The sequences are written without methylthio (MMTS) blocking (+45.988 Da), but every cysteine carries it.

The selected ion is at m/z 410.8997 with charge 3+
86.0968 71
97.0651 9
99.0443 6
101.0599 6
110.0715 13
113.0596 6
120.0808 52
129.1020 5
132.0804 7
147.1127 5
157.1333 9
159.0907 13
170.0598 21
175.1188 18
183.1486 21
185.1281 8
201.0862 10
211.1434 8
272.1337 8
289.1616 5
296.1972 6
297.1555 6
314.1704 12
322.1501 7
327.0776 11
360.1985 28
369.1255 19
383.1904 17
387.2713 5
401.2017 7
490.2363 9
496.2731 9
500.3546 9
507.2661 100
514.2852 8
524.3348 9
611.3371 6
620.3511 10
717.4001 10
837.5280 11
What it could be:
* LAELSPIFANR | 0.98
PTMs: none
Formula: C56H91N15O16
Calculated monoisotopic mass: 1229.6768 Da
Mass error: +0.4 ppm
Backbone bonds with an ion: 8 of 10
Protein: Protein LDB19 (LDB19, Q12502)
Residues: 595-605
Protein's organism: Saccharomyces cerevisiae
Neutral mass: 1229.677 Da
Matched peaks:
y1 +R	175.12
y2 +N	289.16
y3 +A	360.20
y4 +F	507.27
y5 +I	620.35
y6 +P	717.40
b2 +LA	185.13
b3 +E	314.17
b5 +LS	514.29
b6 +P	611.34
y2-NH3	272.13
y4-NH3	490.24
b5-H2O	496.27
a2	157.13
PI-CO internal	183.15
AE internal	201.09
PI internal	211.14
AELS internal	401.20
L/I immonium	86.10
F immonium	120.08

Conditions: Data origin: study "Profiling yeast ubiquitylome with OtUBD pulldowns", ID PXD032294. In terms of species, the sample is from Saccharomyces cerevisiae. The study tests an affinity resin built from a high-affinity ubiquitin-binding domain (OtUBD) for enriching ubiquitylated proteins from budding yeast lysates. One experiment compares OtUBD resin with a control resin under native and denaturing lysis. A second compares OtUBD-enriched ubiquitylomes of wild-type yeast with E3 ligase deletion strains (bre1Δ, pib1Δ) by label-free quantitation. Protein digestion was performed with trypsin. Instrument: Q Exactive.